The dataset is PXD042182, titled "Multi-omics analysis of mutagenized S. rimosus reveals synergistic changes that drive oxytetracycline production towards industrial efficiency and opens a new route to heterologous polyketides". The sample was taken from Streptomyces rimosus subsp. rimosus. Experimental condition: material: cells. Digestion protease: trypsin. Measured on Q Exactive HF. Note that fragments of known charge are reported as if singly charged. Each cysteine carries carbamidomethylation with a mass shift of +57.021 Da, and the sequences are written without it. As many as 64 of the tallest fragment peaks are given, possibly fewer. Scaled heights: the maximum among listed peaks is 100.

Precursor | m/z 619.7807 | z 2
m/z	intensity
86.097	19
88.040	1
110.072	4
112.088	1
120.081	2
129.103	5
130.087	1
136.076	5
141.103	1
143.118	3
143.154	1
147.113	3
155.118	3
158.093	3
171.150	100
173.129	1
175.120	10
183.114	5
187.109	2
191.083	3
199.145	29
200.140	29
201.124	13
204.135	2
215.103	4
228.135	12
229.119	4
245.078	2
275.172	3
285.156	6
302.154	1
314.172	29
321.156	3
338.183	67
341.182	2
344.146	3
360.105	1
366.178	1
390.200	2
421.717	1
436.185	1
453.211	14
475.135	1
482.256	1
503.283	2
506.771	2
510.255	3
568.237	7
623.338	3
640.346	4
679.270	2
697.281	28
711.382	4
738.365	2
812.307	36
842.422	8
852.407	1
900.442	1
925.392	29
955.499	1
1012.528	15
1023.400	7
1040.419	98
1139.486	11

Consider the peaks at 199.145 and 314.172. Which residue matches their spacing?
The residue mass of aspartate (D) is 115.027, which matches the gap of 115.027.

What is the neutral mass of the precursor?
That works out to 1237.547 Da: (m/z − 1.00728) × 2.

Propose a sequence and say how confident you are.
* VVDLDEDDYR, probability 99%

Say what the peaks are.
y1	175.120
y2	338.183
y3	453.211
y4	568.237
y5	697.281
y6	812.307
y7	925.392
y8	1040.419
y9	1139.486
b2	199.145
b3	314.172
y1-NH3	158.093
y2-NH3	321.156
y3-NH3	436.185
y5-H2O	679.270
y8-NH3	1023.400
a2	171.150
int. VD-CO	187.109
int. DL-CO	201.124
int. VD	215.103
int. DL	229.119
int. DE	245.078
int. DLD	344.146
int. DED	360.105
int. DEDD	475.135
imm. L/I	86.097
imm. D	88.040
imm. R-NH3	112.088
imm. Y	136.076